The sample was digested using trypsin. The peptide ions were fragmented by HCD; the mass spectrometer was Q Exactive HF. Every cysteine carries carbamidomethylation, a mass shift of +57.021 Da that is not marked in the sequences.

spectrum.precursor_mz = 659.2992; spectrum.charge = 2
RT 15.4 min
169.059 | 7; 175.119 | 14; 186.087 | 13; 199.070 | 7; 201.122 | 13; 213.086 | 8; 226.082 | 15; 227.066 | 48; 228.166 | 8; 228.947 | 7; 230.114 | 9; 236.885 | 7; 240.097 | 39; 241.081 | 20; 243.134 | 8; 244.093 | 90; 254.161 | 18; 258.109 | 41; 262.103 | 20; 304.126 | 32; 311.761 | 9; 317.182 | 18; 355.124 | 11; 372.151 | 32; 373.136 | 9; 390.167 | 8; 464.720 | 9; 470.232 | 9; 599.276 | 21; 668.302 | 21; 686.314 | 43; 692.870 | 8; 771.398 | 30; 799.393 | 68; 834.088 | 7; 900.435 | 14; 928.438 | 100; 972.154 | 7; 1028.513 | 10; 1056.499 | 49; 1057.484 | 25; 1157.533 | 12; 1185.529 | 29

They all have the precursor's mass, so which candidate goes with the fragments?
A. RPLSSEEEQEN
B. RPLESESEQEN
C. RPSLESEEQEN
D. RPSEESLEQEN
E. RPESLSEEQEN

It's D: RPSEESLEQEN. b and y ions matched to peaks: 8 for A, 8 for B, 8 for C, 11 for D and 9 for E.

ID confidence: 99%
Assignments: 262.103 = y2 +EN, 390.167 = y3 +Q, 254.161 = b2 +RP, 470.232 = b4 +SE, 599.276 = b5 +E, 686.314 = b6 +S, 799.393 = b7 +L, 928.438 = b8 +E, 464.720 = b8++, 1056.499 = b9 +Q, 1185.529 = b10 +E, 244.093 = y2-H2O, 372.151 = y3-H2O, 373.136 = y3-NH3, 668.302 = b6-H2O, 771.398 = a7, 900.435 = a8, 201.122 = internal-SL, 230.114 = internal-EQ-CO, 240.097 = internal-EQ-H2O, 243.134 = internal-LE, 258.109 = internal-EQ